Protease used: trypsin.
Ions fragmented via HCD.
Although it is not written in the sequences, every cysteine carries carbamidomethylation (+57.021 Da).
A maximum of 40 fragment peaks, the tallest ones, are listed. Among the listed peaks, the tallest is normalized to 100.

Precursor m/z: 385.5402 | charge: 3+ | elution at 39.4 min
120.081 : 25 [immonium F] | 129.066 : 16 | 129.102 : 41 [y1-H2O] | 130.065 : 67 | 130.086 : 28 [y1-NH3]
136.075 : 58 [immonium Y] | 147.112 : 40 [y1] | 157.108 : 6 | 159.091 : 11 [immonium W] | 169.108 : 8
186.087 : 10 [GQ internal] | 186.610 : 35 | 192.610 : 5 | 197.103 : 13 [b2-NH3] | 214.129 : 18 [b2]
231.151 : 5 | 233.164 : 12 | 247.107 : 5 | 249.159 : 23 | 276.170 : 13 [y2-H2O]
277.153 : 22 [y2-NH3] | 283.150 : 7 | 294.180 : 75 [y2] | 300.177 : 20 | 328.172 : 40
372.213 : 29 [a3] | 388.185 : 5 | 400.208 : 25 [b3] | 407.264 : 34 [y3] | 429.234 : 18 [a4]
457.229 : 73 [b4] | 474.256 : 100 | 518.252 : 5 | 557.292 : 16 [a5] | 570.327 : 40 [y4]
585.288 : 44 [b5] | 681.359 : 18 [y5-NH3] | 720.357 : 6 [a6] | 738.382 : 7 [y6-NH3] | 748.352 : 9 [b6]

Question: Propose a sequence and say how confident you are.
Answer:
#1 RGWGQYLFK (confidence 99%)

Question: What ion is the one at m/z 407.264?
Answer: The ion observed at m/z 407.264 is y3. It represents the last 3 residues (LFK), charge 1+.

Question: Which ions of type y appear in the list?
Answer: y1, y2, y3 and y4.